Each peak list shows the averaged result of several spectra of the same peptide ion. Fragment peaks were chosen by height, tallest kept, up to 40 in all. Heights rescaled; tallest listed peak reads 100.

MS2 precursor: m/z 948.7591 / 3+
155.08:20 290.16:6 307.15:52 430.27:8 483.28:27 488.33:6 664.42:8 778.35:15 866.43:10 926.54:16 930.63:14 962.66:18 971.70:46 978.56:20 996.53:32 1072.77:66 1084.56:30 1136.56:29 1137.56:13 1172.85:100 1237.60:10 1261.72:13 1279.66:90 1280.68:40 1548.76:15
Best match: EAAGTASLSDERFDDPVSAAEEAAFC(cam)K
Reliability: probable, 90%
Theoretical neutral mass: 2843.2556 Da
Matched intensity: 76%
Cleavages seen: 7 of 26
Residues the ladder does not order: E1-T5, S7-L8, S9-D10, E11-D15, P16-S18, A19-F25, C26-K27
Ion assignments: 307.15: y2; 996.53: y9; 1279.66: y12; 971.70: y17++; 1072.77: y19++; 1172.85: y21++; 430.27: b5; 290.16: y2-NH3; 978.56: y9-H2O; 1261.72: y12-H2O; 962.66: y17-H2O++; 483.28: b6-H2O; 1548.76: b15-NH3; 1280.68: y12 M+1

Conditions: Species of origin: Zea mays. The fragmentation method was HCD. Fragment masses are of low resolution, good to about 0.5 m/z.